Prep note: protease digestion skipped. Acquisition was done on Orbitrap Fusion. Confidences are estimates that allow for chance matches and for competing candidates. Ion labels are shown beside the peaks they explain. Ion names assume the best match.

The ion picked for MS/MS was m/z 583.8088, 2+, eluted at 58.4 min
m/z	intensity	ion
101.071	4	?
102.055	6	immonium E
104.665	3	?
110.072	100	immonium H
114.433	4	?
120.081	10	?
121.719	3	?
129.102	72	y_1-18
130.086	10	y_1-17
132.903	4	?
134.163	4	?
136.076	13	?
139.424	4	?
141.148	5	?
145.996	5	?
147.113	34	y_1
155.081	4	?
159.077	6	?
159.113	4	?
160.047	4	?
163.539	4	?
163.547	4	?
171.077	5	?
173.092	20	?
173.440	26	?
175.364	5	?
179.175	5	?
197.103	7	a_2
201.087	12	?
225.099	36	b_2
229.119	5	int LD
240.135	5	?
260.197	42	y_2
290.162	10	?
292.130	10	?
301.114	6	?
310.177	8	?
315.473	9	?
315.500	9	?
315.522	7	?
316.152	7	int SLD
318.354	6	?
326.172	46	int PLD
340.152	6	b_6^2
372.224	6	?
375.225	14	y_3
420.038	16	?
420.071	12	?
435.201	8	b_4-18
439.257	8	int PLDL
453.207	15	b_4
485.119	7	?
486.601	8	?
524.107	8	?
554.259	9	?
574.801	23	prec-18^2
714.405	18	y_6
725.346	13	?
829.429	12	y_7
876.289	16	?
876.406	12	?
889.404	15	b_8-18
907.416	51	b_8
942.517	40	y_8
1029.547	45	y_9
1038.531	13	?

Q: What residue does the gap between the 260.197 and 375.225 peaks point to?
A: It works out to 115.028, which fits aspartate (D) (residue mass 115.027).

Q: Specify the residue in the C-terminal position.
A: Residue: lysine (K).

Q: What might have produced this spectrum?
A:
1) HSLDEPLDLK [firm, 99%]

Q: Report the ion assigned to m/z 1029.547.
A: The ion observed at m/z 1029.547 is y_9. It represents the last 9 residues (SLDEPLDLK), charge 1+.